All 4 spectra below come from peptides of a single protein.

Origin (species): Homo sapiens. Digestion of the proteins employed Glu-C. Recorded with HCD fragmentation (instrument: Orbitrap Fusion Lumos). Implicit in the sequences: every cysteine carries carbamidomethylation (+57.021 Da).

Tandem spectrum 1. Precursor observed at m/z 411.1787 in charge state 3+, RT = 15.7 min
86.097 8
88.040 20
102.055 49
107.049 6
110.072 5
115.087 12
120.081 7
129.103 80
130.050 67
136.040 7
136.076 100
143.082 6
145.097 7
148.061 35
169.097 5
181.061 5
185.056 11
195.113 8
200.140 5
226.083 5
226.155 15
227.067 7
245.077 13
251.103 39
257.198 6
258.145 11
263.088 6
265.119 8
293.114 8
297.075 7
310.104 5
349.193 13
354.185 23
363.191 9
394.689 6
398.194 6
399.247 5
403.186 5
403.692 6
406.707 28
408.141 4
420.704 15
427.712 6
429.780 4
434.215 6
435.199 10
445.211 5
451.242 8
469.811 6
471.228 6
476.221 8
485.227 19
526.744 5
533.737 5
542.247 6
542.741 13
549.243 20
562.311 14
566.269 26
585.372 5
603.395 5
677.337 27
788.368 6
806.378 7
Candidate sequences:
1) DYRNKYEDE | firm
Peak identities: imm Y 136.076 | y1-H2O 130.050 | imm E 102.055 | a2 251.103 | y1 148.061 | b5 677.337 | b4 549.243 | a1 88.040 | b7(2+) 485.227 | b6(2+) 420.704 | internal-YRNK 562.311 | y2-H2O 245.077 | b8(2+) 542.741 | b3 435.199 | b7-H2O(2+) 476.221 | internal-YE-CO 265.119 | internal-YE 293.114 | y2 263.088 | internal-YRN 434.215 | b8-H2O(2+) 533.737 | internal-RNK 399.247 | internal-YED 408.141

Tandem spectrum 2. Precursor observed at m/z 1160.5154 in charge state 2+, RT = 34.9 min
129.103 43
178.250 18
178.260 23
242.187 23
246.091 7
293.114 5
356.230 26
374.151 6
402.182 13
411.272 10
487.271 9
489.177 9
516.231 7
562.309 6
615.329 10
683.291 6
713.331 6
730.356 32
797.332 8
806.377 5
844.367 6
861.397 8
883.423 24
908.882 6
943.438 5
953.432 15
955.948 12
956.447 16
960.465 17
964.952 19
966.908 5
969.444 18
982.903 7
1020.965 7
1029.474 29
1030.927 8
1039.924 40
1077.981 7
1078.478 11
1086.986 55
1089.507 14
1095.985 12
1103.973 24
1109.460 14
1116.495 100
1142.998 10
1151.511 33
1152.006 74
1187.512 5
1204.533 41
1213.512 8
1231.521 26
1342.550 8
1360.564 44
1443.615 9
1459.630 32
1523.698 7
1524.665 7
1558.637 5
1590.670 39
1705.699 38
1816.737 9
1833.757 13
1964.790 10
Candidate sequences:
1) LKNMQDMVEDYRNKYEDE | firm
Peak identities: y8 1116.495 | p-NH3(2+) 1152.006 | b17(2+) 1086.986 | y10 1360.564 | b10 1204.533 | y16(2+) 1039.924 | y12 1590.670 | y13 1705.699 | p-H2O(2+) 1151.511 | b6 730.356 | y11 1459.630 | b16(2+) 1029.474 | y9 1231.521 | b3 356.230 | y17(2+) 1103.973 | b14(2+) 883.423 | b2 242.187 | b15(2+) 964.952 | b8 960.465 | b15-NH3(2+) 956.447 | y7 953.432 | b9 1089.507 | y14 1833.757 | b15-H2O(2+) 955.948 | b17-NH3(2+) 1078.478 | y15 1964.790 | b5 615.329 | b4 487.271 | y14-NH3 1816.737 | internal-NMQD 489.177 | y9-H2O 1213.512 | y16-H2O(2+) 1030.927 | y6 797.332 | b7 861.397 | y10-H2O 1342.550 | y15(2+) 982.903 | internal-NM 246.091 | b16-NH3(2+) 1020.965 | b17-H2O(2+) 1077.981 | b12 1523.698 | b6-NH3 713.331 | internal-NMQ 374.151 | y5 683.291 | internal-YRNK 562.309 | b7-NH3 844.367 | internal-YE 293.114 | b10-NH3 1187.512 | b8-NH3 943.438

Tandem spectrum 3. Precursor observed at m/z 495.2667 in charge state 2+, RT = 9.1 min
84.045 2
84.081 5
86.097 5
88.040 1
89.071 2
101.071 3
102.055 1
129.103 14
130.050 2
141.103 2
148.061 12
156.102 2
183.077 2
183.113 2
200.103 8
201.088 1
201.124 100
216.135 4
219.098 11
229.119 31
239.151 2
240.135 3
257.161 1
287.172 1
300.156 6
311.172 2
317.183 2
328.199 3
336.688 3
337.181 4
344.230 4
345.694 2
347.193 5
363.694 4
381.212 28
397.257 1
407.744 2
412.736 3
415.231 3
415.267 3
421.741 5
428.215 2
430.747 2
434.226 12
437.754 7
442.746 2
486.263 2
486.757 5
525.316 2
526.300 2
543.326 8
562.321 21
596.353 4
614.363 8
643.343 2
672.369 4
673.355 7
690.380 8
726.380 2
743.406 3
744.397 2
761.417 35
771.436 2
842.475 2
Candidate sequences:
1) DIAQKSKAE | firm
Peak identities: a2 201.124 | y7 761.417 | b2 229.119 | y7(2+) 381.212 | y5 562.321 | y4 434.226 | y1 148.061 | y2 219.098 | y6 690.380 | internal-AQ 200.103 | y8(2+) 437.754 | y6-NH3 673.355 | b3 300.156 | imm L/I 86.097 | imm K-NH3 84.081 | y3 347.193 | p-NH3(2+) 486.757 | b8(2+) 421.741 | internal-KS 216.135 | y6-NH3(2+) 337.181 | internal-KSK 344.230 | y6-H2O 672.369 | internal-AQKS 415.231 | y6-H2O(2+) 336.688 | imm Q 101.071 | b8-H2O(2+) 412.736 | y7-H2O 743.406 | internal-AQK 328.199 | internal-KSKA 415.267 | b6 643.343 | b7 771.436 | p-H2O(2+) 486.263 | y6(2+) 345.694 | y7-NH3 744.397 | b4 428.215 | imm E-H2O 84.045 | y1-H2O 130.050 | b8 842.475 | internal-QK 257.161 | imm E 102.055 | a1 88.040 | internal-SKA 287.172 | y2-H2O 201.088

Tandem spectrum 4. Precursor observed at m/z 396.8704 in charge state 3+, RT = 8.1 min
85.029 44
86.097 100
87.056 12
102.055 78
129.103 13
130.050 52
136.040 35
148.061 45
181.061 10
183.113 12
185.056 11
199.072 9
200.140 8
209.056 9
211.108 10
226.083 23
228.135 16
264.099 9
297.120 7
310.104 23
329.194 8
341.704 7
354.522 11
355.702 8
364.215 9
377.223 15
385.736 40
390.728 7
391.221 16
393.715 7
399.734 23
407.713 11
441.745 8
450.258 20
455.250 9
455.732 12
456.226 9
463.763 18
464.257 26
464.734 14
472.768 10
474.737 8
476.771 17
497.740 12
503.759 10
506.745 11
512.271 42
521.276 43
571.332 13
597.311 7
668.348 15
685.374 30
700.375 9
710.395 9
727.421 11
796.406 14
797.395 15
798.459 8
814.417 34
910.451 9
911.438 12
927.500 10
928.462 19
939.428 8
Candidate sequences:
1) INKRTNAENE | firm
Peak identities: imm L/I 86.097 | imm E 102.055 | y1-H2O 130.050 | y1 148.061 | b9(2+) 521.276 | b9-H2O(2+) 512.271 | b8(2+) 464.257 | b7(2+) 399.734 | b2 228.135 | b7-NH3(2+) 391.221 | imm N 87.056 | b6 727.421 | b8 927.500 | b2-NH3 211.108 | b8-H2O(2+) 455.250 | b6(2+) 364.215 | b6-NH3 710.395 | b7 798.459 | b6-NH3(2+) 355.702 | a2 200.140 | b7-H2O(2+) 390.728

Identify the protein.
Keratin, type II cytoskeletal 1 (KRT1, P04264).

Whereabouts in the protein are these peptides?
LKNMQDMVEDYRNKYEDE (256-273), DYRNKYEDE (265-273), INKRTNAENE (274-283), DIAQKSKAE (360-368).

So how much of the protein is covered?
6%, that is 37 of 644 residues.